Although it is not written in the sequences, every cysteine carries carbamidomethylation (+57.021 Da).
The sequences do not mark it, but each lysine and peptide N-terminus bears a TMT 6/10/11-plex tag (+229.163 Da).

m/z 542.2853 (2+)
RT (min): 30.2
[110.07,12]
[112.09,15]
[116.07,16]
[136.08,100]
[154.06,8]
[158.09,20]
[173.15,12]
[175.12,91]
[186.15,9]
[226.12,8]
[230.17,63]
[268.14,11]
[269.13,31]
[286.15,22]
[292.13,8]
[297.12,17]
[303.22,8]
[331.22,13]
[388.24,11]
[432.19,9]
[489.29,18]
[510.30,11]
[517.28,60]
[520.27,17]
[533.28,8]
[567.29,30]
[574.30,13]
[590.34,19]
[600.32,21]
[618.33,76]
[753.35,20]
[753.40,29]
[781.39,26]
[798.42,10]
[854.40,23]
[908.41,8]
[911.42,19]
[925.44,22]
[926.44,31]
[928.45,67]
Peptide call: TGETYQR (confidence 0.99)
Modified residues: only the fixed ones
Elemental formula: C43[13C]4H75N12[15N]O16
Theoretical neutral mass: 1082.5559 Da
Protein match: Small ribosomal subunit protein RACK1 (ASC1, P38011)
Precursor neutral mass: 1082.556 Da
Cleavage: one end was not made by the enzyme
Annotation: 112.09 imm(R-NH3) | 136.08 imm(Y) | 158.09 y1-NH3 | 175.12 y1 | 230.17 whole tag | 286.15 y2-NH3 | 292.13 internal-YQ | 303.22 a1 | 331.22 b1 | 388.24 b2 | 489.29 a3 | 517.28 b3 | 533.28 precursor-H2O^2 | 567.29 y4 | 590.34 a4 | 600.32 b4-H2O | 618.33 b4 | 753.35 y6 | 753.40 a5 | 781.39 b5

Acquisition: In terms of species, the sample is from Saccharomyces cerevisiae. Sample details: strain: BY4743 (diploid); material: isolated nuclei. Proteolysis: trypsin. MS used: Q Exactive.